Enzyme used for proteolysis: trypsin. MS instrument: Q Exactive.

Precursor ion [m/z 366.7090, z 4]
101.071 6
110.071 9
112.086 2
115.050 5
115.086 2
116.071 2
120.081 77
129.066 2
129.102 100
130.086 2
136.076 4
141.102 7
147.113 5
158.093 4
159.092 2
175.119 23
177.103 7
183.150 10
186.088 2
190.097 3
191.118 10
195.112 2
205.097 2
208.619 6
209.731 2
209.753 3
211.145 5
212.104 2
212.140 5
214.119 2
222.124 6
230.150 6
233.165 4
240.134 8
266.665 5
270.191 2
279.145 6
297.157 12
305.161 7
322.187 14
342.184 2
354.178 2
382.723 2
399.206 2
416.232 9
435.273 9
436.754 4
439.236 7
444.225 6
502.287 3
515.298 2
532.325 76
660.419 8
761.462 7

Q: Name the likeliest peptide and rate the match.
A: QKGFGGQTKPIFR, 99%

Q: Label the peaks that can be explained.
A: b2-18^2 = 120.081, y4 = 532.325, y1 = 175.119, y2 = 322.187, b3-17 = 297.157, internal PI-28 = 183.150, y3 = 435.273, b2-17 = 240.134, y5 = 660.419, internal GF-28 = 177.103, y6 = 761.462, y2-17 = 305.161, internal TK = 230.150, b4-17 = 444.225, b6-18^2 = 279.145, a1 = 101.071, b4-18^2 = 222.124, internal GG = 115.050, internal TK-18 = 212.140, internal PI = 211.145, y4^2 = 266.665, y1-17 = 158.093, y7-17^2 = 436.754, y9^2 = 502.287, y4-17 = 515.298, internal GQ = 186.088, imm R-17 = 112.086, internal GF = 205.097